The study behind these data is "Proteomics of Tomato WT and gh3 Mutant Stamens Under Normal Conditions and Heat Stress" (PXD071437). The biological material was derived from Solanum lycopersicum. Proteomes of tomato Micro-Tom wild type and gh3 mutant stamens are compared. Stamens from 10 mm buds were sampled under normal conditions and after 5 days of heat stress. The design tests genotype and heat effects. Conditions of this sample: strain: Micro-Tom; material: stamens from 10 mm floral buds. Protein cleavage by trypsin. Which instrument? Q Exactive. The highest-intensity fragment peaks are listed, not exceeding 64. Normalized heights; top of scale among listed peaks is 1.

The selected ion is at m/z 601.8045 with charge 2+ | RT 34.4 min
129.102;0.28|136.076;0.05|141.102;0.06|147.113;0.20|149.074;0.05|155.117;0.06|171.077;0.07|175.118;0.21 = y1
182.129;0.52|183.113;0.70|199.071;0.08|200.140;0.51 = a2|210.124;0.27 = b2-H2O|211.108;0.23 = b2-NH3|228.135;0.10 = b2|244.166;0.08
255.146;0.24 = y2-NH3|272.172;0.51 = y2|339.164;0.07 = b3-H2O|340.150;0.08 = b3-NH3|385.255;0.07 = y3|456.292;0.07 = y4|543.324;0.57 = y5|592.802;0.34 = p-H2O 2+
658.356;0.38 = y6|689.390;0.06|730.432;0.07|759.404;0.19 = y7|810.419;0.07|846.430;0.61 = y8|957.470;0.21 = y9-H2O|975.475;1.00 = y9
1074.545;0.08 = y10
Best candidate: QVESTDSAIPR (high, 99%)
Chemical formula: C49H83N15O20; Share of listed intensity explained: 71%; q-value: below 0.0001; Taxon: Solanum lycopersicum; Neutral mass: 1201.594 Da